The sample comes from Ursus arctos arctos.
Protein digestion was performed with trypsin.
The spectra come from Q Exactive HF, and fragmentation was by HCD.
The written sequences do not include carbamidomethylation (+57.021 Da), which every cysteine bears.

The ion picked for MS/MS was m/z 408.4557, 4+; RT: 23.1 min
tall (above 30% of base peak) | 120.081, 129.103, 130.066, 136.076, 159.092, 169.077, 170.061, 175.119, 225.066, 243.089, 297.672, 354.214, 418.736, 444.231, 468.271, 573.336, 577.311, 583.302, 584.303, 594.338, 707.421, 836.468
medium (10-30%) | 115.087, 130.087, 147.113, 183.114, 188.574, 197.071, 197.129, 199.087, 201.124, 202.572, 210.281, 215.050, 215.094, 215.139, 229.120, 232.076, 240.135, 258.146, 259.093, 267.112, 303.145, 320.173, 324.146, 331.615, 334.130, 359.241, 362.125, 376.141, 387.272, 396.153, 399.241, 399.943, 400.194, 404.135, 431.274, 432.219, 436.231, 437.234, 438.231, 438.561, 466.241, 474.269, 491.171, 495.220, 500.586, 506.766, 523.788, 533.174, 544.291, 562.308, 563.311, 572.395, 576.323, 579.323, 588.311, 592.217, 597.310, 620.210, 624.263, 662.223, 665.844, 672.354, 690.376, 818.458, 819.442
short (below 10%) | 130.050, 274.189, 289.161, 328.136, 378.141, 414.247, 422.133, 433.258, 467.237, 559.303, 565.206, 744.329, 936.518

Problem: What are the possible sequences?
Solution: NWHEEVELYRQK - very strong, 99%

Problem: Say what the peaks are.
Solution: y1 147.113 | y3 431.274 | y4 594.338 | y4²⁺ 297.672 | y5 707.421 | y5²⁺ 354.214 | y6 836.468 | y6²⁺ 418.736 | y7²⁺ 468.271 | y9²⁺ 597.310 | y10²⁺ 665.844 | y10³⁺ 444.231 | y1-H2O 129.103 | y1-NH3 130.087 | y2-NH3 258.146 | y3-NH3 414.247 | y4-H2O 576.323 | y4-NH3 577.311 | y4-NH3²⁺ 289.161 | y6-H2O 818.458 | y6-NH3 819.442 | y8-H2O²⁺ 523.788 | y9-H2O²⁺ 588.311 | HEE-H2O internal 378.141 | HEE internal 396.153 | LYR internal 433.258 | HEEV internal 495.220 | immonium Y 136.076 | immonium W 159.092

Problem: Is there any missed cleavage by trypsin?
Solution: After R10; 1 in total.

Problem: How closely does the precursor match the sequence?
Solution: The theoretical m/z is 408.4548, which gives an error of +2.3 ppm.

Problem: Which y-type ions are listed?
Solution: y1, y3, y4, y5, y6, y7, y9 and y10.